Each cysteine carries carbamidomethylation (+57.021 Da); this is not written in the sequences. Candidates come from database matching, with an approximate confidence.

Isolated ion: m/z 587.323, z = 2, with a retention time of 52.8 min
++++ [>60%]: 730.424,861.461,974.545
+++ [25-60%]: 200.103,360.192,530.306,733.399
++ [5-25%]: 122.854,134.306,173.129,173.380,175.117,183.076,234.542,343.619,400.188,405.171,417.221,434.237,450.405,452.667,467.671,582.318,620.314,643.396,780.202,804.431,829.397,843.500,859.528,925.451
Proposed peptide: AQLGALWTASR
Estimated confidence: 99%
Modifications: none
Chemical formula: C52H84N16O15
Monoisotopic mass: 1172.6302 Da
Share of listed intensity explained: 48%
Specificity: one end was not made by the enzyme
Stretches of unproven order: A1-Q2, T8-S10
Marked peaks: y9 = 974.545 | y8 = 861.461 | b2 = 200.103 | y6 = 733.399 | y5 = 620.314 | y7 = 804.431 | y4 = 434.237 | b2-NH3 = 183.076 | y1 = 175.117

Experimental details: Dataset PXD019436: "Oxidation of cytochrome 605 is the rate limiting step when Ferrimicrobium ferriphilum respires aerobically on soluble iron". The sample was sourced from Ferrimicrobium acidiphilum DSM 19497. Recorded for this sample: strain: DSM 19497; material: cells. The digest was prepared with trypsin. Fragmentation by HCD; spectra measured on Orbitrap Fusion.